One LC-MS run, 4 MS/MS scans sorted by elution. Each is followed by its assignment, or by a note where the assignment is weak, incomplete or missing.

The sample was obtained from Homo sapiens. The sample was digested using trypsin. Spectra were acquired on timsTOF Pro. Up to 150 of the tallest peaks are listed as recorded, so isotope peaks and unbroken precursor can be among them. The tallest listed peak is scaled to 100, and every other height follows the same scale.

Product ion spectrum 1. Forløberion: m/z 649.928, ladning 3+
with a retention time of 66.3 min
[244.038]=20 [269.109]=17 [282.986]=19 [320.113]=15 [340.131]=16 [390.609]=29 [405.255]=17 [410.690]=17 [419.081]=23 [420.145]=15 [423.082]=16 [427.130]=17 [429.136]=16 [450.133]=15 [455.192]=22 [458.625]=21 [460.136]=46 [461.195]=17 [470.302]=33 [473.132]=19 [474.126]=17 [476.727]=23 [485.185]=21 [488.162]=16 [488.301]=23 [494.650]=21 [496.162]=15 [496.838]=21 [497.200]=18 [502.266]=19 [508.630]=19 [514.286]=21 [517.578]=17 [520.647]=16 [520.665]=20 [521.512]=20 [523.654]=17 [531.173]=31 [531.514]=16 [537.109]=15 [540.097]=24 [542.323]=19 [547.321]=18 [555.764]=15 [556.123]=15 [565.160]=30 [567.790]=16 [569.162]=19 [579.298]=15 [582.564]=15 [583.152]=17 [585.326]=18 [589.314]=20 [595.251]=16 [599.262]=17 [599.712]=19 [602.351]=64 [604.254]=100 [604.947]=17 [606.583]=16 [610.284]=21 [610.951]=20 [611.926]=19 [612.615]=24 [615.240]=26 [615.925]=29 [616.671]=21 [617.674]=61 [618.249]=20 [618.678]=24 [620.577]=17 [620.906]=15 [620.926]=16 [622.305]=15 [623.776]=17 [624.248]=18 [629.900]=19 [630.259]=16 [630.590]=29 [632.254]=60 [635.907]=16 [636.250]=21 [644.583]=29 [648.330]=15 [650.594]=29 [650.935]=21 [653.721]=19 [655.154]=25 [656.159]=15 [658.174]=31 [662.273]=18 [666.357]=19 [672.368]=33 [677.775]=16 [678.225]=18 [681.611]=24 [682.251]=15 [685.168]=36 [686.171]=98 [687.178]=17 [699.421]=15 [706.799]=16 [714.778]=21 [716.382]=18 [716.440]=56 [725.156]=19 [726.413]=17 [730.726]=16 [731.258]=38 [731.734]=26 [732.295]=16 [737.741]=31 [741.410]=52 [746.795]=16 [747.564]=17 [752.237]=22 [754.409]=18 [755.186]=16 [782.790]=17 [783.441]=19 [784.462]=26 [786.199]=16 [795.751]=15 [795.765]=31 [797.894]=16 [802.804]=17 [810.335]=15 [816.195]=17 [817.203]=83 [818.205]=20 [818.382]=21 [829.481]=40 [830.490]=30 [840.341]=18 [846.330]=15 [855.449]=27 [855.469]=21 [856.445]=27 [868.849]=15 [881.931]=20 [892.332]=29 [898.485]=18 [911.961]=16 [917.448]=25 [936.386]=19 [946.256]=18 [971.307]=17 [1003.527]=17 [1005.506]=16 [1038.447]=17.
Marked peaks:
m/z 602.351: y5
m/z 829.481: y7 +NL
m/z 1003.527: y8 +C[Propionamide]
m/z 502.266: y8++
m/z 732.295: y11++ +FME[Cation:Fe]
m/z 840.341: y13++ +SE
m/z 269.109: b2 +HM
m/z 485.185: b4 +SE
m/z 632.254: b5 +F
m/z 473.132: b7++ +ME[Cation:Fe]
m/z 730.726: b11++
m/z 470.302: y4-H2O
m/z 585.326: y5-NH3
m/z 892.332: b14-H2O++
m/z 604.254: a5
m/z 830.490: y7 isotope
Best match: HMSEFMEC[Propionamide]NLNELVK, carrying an iron(III) ion in place of three protons (+52.911 Da) at an undetermined site
Probability correct: 0.40
Also possible: something else [0.60]

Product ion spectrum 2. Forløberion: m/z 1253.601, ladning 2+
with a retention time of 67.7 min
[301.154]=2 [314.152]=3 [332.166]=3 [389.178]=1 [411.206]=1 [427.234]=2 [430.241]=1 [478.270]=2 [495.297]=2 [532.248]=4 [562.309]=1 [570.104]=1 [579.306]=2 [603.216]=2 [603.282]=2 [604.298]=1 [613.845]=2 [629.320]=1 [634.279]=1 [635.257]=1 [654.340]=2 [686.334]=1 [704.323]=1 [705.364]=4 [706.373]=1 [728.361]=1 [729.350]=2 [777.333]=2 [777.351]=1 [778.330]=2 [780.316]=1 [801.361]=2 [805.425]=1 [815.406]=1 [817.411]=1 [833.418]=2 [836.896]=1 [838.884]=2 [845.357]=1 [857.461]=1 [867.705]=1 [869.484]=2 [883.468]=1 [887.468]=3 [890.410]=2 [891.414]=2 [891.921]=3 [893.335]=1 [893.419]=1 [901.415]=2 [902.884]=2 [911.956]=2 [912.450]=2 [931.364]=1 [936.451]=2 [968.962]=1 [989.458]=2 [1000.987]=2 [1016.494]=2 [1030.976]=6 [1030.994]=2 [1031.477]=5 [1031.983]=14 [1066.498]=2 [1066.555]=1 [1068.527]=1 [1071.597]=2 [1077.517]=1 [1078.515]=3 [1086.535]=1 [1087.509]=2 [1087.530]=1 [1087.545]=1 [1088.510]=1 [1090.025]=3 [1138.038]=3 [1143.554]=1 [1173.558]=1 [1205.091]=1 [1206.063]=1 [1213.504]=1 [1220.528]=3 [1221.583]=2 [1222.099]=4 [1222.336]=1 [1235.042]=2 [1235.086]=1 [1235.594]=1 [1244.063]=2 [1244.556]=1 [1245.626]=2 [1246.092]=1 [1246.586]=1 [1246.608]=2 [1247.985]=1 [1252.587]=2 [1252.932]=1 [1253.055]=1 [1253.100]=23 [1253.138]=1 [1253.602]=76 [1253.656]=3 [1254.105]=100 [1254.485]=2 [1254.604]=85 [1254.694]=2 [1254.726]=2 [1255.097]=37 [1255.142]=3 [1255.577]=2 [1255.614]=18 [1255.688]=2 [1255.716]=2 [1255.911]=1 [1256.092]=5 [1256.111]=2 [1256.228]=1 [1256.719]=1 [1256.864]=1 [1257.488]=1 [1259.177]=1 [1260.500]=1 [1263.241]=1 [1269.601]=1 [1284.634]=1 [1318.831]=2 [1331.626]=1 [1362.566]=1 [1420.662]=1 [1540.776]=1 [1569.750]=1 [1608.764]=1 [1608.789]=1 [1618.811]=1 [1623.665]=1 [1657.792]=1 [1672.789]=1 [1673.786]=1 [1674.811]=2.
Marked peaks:
m/z 532.248: y5
m/z 603.282: y6 +A
m/z 777.333: y7 +C[Propionamide]
m/z 890.410: y8 +I
m/z 1086.535: y10 +PV
m/z 1173.558: y11 +S
m/z 1331.626: y13 +AS
m/z 1672.789: y16 +PM[Oxidation]P
m/z 836.896: y16++
m/z 1030.976: y19++ +PYQ
m/z 1087.509: y20++ +I
m/z 1138.038: y21++ +T
m/z 332.166: b3 +VMT
m/z 705.364: b6 +IPY
m/z 833.418: b7 +Q
m/z 1077.517: b9 +PM[Oxidation]
m/z 1068.527: y10-H2O
m/z 891.921: y17-H2O++
m/z 1078.515: y20-H2O++
m/z 314.152: b3-H2O
m/z 427.234: b4-H2O
m/z 815.406: b7-H2O
m/z 805.425: a7
m/z 1253.100: prec++
m/z 389.178: internal PYQ
m/z 706.373: b6 isotope
m/z 778.330: y7 isotope
m/z 891.414: y8 isotope
m/z 1031.477: y19++ isotope
m/z 1087.530: y10 isotope
m/z 1087.545: y10 isotope
m/z 1253.602: prec++ isotope
m/z 1254.105: prec++ 2nd isotope
m/z 1254.604: prec++ 3rd isotope
m/z 1673.786: y16 isotope
Best match: VMTIPYQPM[Oxidation]PASSPVIC[Propionamide]AGGQDR via the M+1 peak
Probability correct: 0.90
Bond coverage: 13 of 22
Protein's organism: Homo sapiens

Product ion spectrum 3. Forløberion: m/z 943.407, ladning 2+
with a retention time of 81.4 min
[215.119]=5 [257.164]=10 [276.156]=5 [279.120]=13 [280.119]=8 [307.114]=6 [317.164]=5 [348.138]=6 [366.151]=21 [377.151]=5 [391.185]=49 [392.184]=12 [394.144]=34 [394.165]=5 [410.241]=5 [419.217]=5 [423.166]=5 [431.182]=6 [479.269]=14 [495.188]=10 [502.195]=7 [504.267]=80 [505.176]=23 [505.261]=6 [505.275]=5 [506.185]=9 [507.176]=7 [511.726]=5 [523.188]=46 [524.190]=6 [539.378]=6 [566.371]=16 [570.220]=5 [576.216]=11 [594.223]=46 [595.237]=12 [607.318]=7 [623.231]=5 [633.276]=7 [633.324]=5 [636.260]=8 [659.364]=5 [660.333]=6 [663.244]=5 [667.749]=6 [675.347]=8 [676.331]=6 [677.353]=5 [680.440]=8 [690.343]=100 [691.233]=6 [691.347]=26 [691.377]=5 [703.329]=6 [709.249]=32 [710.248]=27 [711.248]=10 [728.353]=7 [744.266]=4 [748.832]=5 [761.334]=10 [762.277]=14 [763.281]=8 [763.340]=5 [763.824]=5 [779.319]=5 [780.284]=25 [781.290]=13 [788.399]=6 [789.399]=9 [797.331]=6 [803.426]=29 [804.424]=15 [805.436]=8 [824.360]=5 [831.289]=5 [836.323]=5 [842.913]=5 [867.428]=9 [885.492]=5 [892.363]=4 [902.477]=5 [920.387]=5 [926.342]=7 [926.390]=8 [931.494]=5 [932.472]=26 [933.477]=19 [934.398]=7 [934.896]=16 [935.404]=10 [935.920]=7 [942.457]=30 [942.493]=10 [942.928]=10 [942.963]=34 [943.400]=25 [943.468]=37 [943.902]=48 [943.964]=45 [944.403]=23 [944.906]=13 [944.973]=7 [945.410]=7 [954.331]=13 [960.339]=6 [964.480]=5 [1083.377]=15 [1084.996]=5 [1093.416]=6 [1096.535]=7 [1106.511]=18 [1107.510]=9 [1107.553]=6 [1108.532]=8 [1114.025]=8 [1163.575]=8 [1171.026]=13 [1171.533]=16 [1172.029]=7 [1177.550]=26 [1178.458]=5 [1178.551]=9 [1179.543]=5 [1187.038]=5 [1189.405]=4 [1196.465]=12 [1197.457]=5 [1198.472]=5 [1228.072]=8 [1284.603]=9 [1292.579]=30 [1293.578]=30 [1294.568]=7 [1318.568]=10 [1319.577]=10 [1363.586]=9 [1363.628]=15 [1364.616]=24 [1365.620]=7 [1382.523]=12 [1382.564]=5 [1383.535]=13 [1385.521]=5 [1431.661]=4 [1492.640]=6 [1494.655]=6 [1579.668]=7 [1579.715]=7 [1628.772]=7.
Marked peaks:
m/z 276.156: y2 +EK
m/z 391.185: y3 +D
m/z 504.267: y4 +I
m/z 690.343: y5 +W
m/z 803.426: y6 +L
m/z 932.472: y7 +E
m/z 1106.511: y8 +C[Propionamide]
m/z 1177.550: y9 +A
m/z 1292.579: y10 +D
m/z 1363.628: y11 +A
m/z 1492.640: y12 +E
m/z 1579.715: y13 +S
m/z 307.114: b2 +[Formyl]-MF
m/z 394.144: b3 +S
m/z 523.188: b4 +E
m/z 594.223: b5 +A
m/z 709.249: b6 +D
m/z 780.284: b7 +A
m/z 954.331: b8 +C[Propionamide]
m/z 1083.377: b9 +E
m/z 1196.465: b10 +L
m/z 1382.523: b11 +W
m/z 505.176: b4-H2O
m/z 576.216: b5-H2O
m/z 691.233: b6-H2O
m/z 762.277: b7-H2O
m/z 1178.458: b10-H2O
m/z 279.120: a2
m/z 366.151: a3
m/z 495.188: a4
m/z 926.342: a8
m/z 934.398: prec-H2O++
m/z 934.896: prec-NH3++
m/z 943.400: prec++
m/z 524.190: b4 isotope
m/z 691.347: y5 isotope
m/z 710.248: b6 isotope
m/z 711.248: b6 2nd isotope
m/z 763.281: b7-H2O isotope
m/z 781.290: b7 isotope
m/z 804.424: y6 isotope
m/z 933.477: y7 isotope
m/z 935.404: prec-NH3++ isotope
m/z 943.902: prec++ isotope
m/z 944.403: prec++ 2nd isotope
m/z 944.906: prec++ 3rd isotope
m/z 1107.510: y8 isotope
m/z 1178.551: y9 isotope
m/z 1293.578: y10 isotope
m/z 1383.535: b11 isotope
Best match: [Formyl]-MFSEADAC[Propionamide]ELWIDEK
Probability correct: 0.80
Also possible: something else [0.20]

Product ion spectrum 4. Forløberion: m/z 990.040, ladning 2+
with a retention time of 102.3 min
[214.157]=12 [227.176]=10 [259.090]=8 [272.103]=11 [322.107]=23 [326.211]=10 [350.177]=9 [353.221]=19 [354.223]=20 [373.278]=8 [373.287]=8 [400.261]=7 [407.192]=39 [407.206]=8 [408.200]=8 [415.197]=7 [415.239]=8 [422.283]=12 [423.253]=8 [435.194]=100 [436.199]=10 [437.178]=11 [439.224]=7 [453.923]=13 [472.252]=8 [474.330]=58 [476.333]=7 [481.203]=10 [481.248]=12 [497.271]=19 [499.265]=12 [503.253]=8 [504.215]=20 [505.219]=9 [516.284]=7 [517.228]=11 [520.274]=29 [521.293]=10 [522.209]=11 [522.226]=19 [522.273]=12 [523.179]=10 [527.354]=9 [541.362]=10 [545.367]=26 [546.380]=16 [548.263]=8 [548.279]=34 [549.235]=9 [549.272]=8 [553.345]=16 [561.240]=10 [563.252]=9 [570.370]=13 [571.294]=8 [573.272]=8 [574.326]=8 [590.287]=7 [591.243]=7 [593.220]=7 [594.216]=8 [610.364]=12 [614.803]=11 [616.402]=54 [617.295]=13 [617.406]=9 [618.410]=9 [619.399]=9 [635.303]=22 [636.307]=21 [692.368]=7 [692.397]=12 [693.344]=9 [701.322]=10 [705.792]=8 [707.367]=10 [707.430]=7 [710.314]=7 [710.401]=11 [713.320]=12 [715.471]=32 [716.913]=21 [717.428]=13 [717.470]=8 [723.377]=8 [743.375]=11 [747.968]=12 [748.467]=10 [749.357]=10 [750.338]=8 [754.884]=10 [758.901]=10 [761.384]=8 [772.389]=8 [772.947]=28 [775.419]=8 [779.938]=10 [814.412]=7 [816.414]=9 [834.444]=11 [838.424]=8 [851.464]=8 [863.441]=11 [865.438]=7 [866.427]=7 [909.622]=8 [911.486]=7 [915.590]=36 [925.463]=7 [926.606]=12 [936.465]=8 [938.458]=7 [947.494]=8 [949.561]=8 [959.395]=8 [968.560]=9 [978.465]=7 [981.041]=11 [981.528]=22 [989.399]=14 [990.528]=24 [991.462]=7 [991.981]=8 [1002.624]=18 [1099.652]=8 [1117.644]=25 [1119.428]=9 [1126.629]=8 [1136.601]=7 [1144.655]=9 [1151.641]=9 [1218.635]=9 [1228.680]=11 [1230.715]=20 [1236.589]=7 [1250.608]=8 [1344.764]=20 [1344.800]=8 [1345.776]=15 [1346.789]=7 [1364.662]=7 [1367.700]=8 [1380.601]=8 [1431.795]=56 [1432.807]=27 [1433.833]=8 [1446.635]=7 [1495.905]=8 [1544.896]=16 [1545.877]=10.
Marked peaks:
m/z 373.278: y3 +LLK
m/z 474.330: y4 +T
m/z 545.367: y5 +A
m/z 616.402: y6 +A
m/z 715.471: y7 +V
m/z 915.590: y9 +SL
m/z 1002.624: y10 +S
m/z 1117.644: y11 +D
m/z 1230.715: y12 +L
m/z 1344.764: y14 +GG
m/z 1431.795: y15 +S
m/z 1544.896: y16 +L
m/z 772.947: y16++
m/z 322.107: b3 +IGC[Trioxidation]
m/z 435.194: b4 +L
m/z 548.279: b5 +L
m/z 635.303: b6 +S
m/z 749.357: b8 +GG
m/z 527.354: y5-H2O
m/z 1099.652: y11-H2O
m/z 617.295: b6-H2O
m/z 981.041: prec-H2O++
m/z 981.528: prec-NH3++
m/z 227.176: internal LL
m/z 436.199: b4 isotope
m/z 617.406: y6 isotope
m/z 1345.776: y14 isotope
m/z 1346.789: y14 2nd isotope
m/z 1432.807: y15 isotope
Best match: IGC[Trioxidation]LLSGGLDSSLVAATLLK
Probability correct: 0.85
Also possible: something else [0.15]
Bond coverage: 13 of 19
Protein's organism: Homo sapiens